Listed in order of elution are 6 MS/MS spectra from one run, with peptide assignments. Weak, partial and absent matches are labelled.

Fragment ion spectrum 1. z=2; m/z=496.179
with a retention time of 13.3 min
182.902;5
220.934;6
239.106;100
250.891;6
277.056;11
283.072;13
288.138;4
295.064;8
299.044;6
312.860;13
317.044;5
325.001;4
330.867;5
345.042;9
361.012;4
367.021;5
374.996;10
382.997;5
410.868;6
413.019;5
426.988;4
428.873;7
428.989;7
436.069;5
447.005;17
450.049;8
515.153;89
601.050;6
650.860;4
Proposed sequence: none found

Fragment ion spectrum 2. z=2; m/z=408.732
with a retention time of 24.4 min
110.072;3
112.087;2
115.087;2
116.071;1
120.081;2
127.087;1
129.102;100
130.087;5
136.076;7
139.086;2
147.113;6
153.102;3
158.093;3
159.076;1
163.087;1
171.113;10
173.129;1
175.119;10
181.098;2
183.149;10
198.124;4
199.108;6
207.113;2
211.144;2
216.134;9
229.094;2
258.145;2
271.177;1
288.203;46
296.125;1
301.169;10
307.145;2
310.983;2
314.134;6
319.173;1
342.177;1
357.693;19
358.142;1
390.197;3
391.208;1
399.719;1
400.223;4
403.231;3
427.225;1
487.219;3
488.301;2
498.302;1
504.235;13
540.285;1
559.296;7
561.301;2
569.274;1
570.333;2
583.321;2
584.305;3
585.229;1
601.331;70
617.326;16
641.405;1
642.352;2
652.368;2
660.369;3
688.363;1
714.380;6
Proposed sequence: KSPSELR
Match probability: 0.75
Explained peaks:
m/z 175.12: y1
m/z 288.20: y2
m/z 601.33: y5
m/z 301.17: y5(2+)
m/z 688.36: y6
m/z 216.13: b2
m/z 400.22: b4
m/z 642.35: b6
m/z 158.09: y1-NH3
m/z 271.18: y2-NH3
m/z 583.32: y5-H2O
m/z 584.31: y5-NH3
m/z 198.12: b2-H2O
m/z 199.11: b2-NH3
m/z 296.13: int PSE-H2O
m/z 314.13: int PSE
m/z 112.09: immonium R-NH3

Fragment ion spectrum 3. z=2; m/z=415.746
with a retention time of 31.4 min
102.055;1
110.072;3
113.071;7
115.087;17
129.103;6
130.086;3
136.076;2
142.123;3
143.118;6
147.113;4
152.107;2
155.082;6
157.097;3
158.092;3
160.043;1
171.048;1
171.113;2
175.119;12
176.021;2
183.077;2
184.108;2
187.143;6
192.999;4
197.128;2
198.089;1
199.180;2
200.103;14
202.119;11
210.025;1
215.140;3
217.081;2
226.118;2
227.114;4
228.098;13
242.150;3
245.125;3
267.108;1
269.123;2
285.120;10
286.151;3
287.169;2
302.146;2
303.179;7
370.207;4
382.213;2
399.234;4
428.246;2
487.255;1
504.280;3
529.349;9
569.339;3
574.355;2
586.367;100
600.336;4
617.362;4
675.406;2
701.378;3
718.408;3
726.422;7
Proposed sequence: not identified

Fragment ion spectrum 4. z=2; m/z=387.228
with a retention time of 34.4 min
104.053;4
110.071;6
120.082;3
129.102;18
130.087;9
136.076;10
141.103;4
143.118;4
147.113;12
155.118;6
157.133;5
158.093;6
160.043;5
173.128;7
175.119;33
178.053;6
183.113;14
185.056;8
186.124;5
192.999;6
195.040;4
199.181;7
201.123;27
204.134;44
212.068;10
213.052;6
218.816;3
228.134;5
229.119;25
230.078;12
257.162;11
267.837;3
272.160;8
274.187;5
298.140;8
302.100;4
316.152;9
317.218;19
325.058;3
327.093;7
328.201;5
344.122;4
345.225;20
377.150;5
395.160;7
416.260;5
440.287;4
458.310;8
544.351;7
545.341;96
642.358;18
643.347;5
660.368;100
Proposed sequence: IDSLAVR
Match probability: 0.95
Formula: C33H60N10O11; Theoretical neutral mass: 772.4443 Da; Backbone bonds with an ion: 6 of 6; Residues whose order the peaks leave open: none
Explained peaks:
m/z 175.12: y1
m/z 274.19: y2
m/z 345.23: y3
m/z 458.31: y4
m/z 545.34: y5
m/z 660.37: y6
m/z 229.12: b2
m/z 316.15: b3
m/z 158.09: y1-NH3
m/z 257.16: y2-NH3
m/z 328.20: y3-NH3
m/z 642.36: y6-H2O
m/z 643.35: y6-NH3
m/z 298.14: b3-H2O
m/z 201.12: a2
m/z 272.16: int SLA

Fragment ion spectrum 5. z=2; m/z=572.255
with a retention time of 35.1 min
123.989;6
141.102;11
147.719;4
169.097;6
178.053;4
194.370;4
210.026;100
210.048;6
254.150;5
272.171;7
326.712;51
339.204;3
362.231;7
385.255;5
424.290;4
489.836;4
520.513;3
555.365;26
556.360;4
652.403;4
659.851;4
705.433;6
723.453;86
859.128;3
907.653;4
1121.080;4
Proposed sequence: not identified

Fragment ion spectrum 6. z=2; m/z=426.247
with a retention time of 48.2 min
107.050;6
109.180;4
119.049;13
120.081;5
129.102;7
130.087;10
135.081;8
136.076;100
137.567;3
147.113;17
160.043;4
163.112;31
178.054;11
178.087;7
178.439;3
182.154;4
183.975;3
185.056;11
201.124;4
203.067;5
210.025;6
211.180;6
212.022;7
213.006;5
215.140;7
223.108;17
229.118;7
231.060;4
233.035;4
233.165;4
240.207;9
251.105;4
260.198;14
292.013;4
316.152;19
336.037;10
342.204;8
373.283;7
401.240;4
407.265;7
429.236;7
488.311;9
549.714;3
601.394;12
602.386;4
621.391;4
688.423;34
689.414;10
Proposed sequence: YSLDLLK
Match probability: 0.95
Formula: C40H66N8O12; Theoretical neutral mass: 850.4800 Da; Backbone bonds with an ion: 6 of 6; Residues whose order the peaks leave open: none
Explained peaks:
m/z 147.11: y1
m/z 260.20: y2
m/z 373.28: y3
m/z 488.31: y4
m/z 601.39: y5
m/z 688.42: y6
m/z 251.11: b2
m/z 129.10: y1-H2O
m/z 130.09: y1-NH3
m/z 223.11: a2
m/z 201.12: int SL
m/z 229.12: int LD
m/z 316.15: int SLD
m/z 342.20: int LDL
m/z 429.24: int SLDL
m/z 136.08: immonium Y

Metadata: Peptides were generated by digestion with trypsin. MS instrument: Q Exactive | fragmentation: HCD.